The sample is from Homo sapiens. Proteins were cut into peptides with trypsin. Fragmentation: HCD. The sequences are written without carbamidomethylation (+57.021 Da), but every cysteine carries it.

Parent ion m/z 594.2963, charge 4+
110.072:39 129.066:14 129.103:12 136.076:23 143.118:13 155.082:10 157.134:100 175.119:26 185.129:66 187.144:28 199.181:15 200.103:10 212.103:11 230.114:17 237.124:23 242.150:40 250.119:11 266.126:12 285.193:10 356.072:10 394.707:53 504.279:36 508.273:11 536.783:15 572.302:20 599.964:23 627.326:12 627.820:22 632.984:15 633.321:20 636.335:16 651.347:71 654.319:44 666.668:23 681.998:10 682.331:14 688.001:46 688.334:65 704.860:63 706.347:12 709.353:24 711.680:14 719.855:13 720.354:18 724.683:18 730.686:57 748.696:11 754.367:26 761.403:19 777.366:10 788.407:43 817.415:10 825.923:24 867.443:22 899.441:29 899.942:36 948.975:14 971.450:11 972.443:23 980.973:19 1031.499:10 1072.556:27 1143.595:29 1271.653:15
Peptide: LAGATYM(ox)EIHQAGGGIHFTVER, very high, 99%
Modified residues: oxidation on M7 | Molecular formula: C104H160N30O32S | Theoretical neutral mass: 2373.1536 Da | Intensity explained: 78% | Bonds covered: 17 of 21 | From protein: Probable imidazolonepropionase (AMDHD1, Q96NU7) | Species: Homo sapiens | Precursor neutral mass: 2373.156 Da | Order taken from the database: G14-I16, T19-E21
Fragment matches: a2 157.134 | y5 651.347 | b2 185.129 | y18^3 iso1 688.334 | y13^2 704.860 | y20^3 730.686 | y6^2 394.707 | y18^3 688.001 | y17^3 654.319 | y6 788.407 | b3 242.150 | immonium H 110.072 | y4 504.279 | y16^2 iso1 899.942 | y16^2 899.441 | y11 1143.595 | y10 1072.556 | y21^3 754.367 | y1 175.119 | y15^2 825.923 | y16^3 599.964 | immonium Y 136.076 | y12-17^2 627.820 | y16-64^2 867.443 | y11^2 572.302 | y14^2 761.403 | y17^2 980.973 | internal GAT 230.114 | y12^2 636.335 | y10^2 536.783 | y12 1271.653 | internal AG 129.066 | y19^3 711.680 | y17-64^2 948.975 | y12-18^2 627.326 | internal HQ 266.126 | y9^2 508.273 | internal GAT-18 212.103 | internal QA 200.103 | y15-17^2 817.415 | y18^2 1031.499